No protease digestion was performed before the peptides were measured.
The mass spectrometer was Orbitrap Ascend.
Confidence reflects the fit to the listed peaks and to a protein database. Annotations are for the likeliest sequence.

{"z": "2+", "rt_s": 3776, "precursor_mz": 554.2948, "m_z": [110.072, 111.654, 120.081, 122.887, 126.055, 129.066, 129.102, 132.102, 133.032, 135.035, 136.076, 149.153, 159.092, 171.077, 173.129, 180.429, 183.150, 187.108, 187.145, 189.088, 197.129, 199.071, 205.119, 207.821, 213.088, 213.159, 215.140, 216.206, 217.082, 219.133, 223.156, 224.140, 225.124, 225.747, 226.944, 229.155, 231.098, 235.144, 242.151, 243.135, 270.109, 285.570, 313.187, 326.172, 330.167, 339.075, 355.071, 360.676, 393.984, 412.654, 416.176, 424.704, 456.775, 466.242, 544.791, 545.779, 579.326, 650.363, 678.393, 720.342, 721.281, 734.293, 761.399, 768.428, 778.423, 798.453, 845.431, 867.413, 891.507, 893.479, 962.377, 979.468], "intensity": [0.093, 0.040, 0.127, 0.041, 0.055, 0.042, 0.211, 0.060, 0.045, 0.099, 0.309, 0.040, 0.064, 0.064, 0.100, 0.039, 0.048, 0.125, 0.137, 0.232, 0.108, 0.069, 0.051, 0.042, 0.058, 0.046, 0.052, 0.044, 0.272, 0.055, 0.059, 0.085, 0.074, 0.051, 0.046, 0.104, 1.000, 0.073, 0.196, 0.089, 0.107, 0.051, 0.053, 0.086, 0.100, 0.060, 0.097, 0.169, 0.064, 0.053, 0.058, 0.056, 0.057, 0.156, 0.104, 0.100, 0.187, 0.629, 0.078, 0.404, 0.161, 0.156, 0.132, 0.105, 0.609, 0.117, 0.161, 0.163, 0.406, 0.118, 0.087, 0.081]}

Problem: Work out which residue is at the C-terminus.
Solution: Y = tyrosine.

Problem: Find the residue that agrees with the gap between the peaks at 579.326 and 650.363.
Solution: With a residue mass of 71.037, alanine (A) matches the gap of 71.037.

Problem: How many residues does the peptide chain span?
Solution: The peptide has 9 residues.

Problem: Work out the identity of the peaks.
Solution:
y3 +RQY 466.242
y4 +L 579.326
y5 +A 650.363
y6 +Q 778.423
y7 +L 891.507
b2 +SE 217.082
b3 +L 330.167
b7 798.453
y6-NH3 761.399
b2-H2O 199.071
a2 189.088
precursor-NH3 2+ 545.779
LQA internal 313.187
imm. Y 136.076

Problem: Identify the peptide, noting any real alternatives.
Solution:
1. SELQALRQY (confidence 99%)

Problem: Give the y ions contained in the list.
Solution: y3, y4, y5, y6 and y7.

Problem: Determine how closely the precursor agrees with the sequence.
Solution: theoretical_mz=554.2933; error=+2.7 ppm.